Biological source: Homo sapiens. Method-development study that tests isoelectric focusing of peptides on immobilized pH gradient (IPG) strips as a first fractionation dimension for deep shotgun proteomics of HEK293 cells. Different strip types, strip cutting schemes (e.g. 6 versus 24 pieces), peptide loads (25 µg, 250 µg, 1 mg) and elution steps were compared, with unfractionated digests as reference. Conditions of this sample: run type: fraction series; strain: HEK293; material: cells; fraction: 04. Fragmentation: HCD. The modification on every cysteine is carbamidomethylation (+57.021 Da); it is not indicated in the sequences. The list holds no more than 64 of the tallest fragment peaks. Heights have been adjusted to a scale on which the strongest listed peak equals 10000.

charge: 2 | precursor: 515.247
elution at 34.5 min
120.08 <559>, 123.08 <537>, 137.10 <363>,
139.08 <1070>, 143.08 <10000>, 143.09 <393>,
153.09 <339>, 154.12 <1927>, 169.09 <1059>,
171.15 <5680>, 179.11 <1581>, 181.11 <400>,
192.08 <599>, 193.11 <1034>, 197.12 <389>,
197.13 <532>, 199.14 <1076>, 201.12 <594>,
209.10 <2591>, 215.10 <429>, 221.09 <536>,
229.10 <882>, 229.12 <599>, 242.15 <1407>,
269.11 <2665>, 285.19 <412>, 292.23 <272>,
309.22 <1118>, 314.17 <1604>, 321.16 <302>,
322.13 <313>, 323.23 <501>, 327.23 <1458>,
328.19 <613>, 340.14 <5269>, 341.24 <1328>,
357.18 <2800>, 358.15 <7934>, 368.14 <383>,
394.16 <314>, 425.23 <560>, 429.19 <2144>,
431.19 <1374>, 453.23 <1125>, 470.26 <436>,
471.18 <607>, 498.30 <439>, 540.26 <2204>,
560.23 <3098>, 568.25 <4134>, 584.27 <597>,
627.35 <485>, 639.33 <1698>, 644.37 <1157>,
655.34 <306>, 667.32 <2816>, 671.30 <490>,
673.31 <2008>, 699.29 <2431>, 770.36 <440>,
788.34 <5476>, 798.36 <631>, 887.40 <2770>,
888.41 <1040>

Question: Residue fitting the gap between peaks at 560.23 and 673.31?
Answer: A gap of 113.08 fits leucine or isoleucine (L/I), residue mass 113.08.

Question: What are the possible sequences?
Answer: (carb)-VVDLMAHMA [very strong]

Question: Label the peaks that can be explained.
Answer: 143.08 = b1 | 215.10 = y4^2 | 221.09 = y2 | 242.15 = b2 | 328.19 = VDL internal | 340.14 = y3-H2O | 357.18 = b3 | 358.15 = y3 | 429.19 = y4 | 431.19 = DLMA internal | 453.23 = LMAH internal | 470.26 = b4 | 471.18 = MAHM internal | 560.23 = y5 | 673.31 = y6 | 788.34 = y7 | 887.40 = y8